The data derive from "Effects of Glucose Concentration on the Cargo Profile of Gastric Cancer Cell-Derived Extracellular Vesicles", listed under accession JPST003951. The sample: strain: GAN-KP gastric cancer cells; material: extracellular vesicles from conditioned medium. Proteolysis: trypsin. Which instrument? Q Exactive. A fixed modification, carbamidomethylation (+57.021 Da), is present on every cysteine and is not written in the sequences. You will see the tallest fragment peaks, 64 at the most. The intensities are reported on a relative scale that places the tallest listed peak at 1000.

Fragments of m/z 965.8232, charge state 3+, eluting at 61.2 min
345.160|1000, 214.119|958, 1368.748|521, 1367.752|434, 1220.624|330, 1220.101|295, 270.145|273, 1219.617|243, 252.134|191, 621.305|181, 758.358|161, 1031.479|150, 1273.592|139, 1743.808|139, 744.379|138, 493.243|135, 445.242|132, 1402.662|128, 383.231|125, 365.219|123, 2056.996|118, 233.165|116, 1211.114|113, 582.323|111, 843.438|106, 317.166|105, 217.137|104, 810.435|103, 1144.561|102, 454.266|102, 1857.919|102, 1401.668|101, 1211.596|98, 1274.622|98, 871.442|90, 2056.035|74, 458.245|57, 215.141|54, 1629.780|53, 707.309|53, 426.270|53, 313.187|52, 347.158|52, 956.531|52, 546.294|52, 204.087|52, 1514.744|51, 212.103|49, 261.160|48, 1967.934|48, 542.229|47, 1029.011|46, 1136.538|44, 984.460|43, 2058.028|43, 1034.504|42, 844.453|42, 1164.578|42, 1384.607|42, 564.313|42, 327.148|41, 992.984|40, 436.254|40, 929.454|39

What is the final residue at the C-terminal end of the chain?
Lysine, K.

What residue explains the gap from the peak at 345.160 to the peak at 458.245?
The difference is 113.085, which corresponds to leucine or isoleucine (L/I), residue mass 113.084.

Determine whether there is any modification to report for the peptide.
No, none.

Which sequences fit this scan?
NVMIPATIAQLDNLQELCLHQCSVK
Chance of being right: 99%

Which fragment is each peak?
ion	m/z
b2	214.119
int. TI	215.141
int. PAT-H2O	252.134
int. PAT	270.145
int. IAQ	313.187
a3	317.166
b3-H2O	327.148
b3	345.160
int. IPAT	383.231
int. IAQL	426.270
int. PATIA	454.266
b4	458.245
y4	493.243
int. PATIAQ	582.323
y5	621.305
y6	758.358
y7	871.442
y16-NH3²⁺	984.460
y16²⁺	992.984
y8	1031.479
y9	1144.561
y21-NH3²⁺	1211.114
y21²⁺	1219.617
y10	1273.592
y11	1401.668
y11 isotope	1402.662
y12	1514.744
y14	1743.808
y16-NH3	1967.934

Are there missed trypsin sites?
Missed cleavages: none.